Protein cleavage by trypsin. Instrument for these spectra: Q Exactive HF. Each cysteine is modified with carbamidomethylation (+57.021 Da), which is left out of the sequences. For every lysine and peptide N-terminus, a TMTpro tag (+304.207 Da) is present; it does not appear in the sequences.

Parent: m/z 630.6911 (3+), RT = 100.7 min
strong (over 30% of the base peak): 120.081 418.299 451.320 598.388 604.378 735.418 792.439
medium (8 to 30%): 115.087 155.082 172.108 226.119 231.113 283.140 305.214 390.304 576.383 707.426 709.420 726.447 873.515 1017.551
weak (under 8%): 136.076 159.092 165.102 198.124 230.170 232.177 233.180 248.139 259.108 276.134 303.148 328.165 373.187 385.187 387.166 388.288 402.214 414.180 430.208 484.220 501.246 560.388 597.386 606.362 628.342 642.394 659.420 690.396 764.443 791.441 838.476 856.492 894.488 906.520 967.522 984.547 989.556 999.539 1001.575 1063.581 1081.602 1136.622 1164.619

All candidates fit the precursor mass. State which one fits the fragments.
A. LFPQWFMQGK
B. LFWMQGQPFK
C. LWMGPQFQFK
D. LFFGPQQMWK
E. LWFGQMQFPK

C = LWMGPQFQFK.

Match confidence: 99%
Labelled peaks: 451.320 -> y1, 598.388 -> y2, 726.447 -> y3, 873.515 -> y4, 1001.575 -> y5, 418.299 -> b1, 604.378 -> b2, 735.418 -> b3, 792.439 -> b4, 1017.551 -> b6, 1164.619 -> b7, 709.420 -> y3-NH3, 856.492 -> y4-NH3, 984.547 -> y5-NH3, 1081.602 -> y6-NH3, 999.539 -> b6-H2O, 390.304 -> a1, 576.383 -> a2, 707.426 -> a3, 764.443 -> a4, 989.556 -> a6, 1136.622 -> a7, 155.082 -> int GP, 198.124 -> int PQ-CO, 226.119 -> int PQ, 248.139 -> int QF-CO, 276.134 -> int QF, 283.140 -> int GPQ, 373.187 -> int PQF, 414.180 -> int MGPQ, 430.208 -> int GPQF, 501.246 -> int PQFQ, 120.081 -> imm F, 159.092 -> imm W, 305.214 -> cleaved tag